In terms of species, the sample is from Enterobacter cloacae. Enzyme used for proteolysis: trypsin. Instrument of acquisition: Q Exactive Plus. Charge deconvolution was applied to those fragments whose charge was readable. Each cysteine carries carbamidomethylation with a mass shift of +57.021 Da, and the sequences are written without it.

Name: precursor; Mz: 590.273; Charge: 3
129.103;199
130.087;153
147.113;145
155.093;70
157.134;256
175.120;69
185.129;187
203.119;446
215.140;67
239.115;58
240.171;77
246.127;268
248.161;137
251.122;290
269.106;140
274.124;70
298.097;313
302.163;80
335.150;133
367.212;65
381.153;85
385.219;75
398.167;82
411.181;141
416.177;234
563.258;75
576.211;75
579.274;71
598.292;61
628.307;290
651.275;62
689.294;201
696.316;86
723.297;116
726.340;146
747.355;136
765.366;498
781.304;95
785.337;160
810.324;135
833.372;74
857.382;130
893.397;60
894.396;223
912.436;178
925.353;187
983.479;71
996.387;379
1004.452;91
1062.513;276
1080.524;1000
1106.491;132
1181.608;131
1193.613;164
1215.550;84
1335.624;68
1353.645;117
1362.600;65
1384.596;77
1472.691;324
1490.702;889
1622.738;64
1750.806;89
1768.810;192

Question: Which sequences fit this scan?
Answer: FMHCLPAFHNEHTK
Reliability: 0.99

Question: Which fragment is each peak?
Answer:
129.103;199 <y1-H2O>
130.087;153 <y1-NH3>
147.113;145 <y1>
155.093;70 <n/a>
157.134;256 <n/a>
175.120;69 <n/a>
185.129;187 <n/a>
203.119;446 <n/a>
215.140;67 <n/a>
239.115;58 <internal HT>
240.171;77 <n/a>
246.127;268 <internal CL-CO>
248.161;137 <y2>
251.122;290 <a2>
269.106;140 <internal MH>
274.124;70 <internal CL>
298.097;313 <internal HC>
302.163;80 <n/a>
335.150;133 <n/a>
367.212;65 <y3-H2O>
381.153;85 <internal HNE>
385.219;75 <y3>
398.167;82 <b3-H2O>
411.181;141 <internal HCL>
416.177;234 <b3>
563.258;75 <n/a>
576.211;75 <b4>
579.274;71 <n/a>
598.292;61 <n/a>
628.307;290 <y5>
651.275;62 <n/a>
689.294;201 <b5>
696.316;86 <internal PAFHNE>
723.297;116 <n/a>
726.340;146 <n/a>
747.355;136 <y6-H2O>
765.366;498 <y6>
781.304;95 <n/a>
785.337;160 <n/a>
810.324;135 <n/a>
833.372;74 <n/a>
857.382;130 <b7>
893.397;60 <n/a>
894.396;223 <n/a>
912.436;178 <y7>
925.353;187 <n/a>
983.479;71 <y8>
996.387;379 <n/a>
1004.452;91 <b8>
1062.513;276 <y9-H2O>
1080.524;1000 <y9>
1106.491;132 <n/a>
1181.608;131 <n/a>
1193.613;164 <y10>
1215.550;84 <n/a>
1335.624;68 <y11-H2O>
1353.645;117 <y11>
1362.600;65 <n/a>
1384.596;77 <b11>
1472.691;324 <y12-H2O>
1490.702;889 <y12>
1622.738;64 <n/a>
1750.806;89 <n/a>
1768.810;192 <precursor>

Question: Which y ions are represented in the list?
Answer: y1, y2, y3, y5, y6, y7, y8, y9, y10, y11 and y12.

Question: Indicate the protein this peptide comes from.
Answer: Ornithine carbamoyltransferase (argF, A0AB37VJK1), residues 272 to 285 (shared; other genes: 2).

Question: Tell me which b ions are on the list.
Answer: b3, b4, b5, b7, b8 and b11.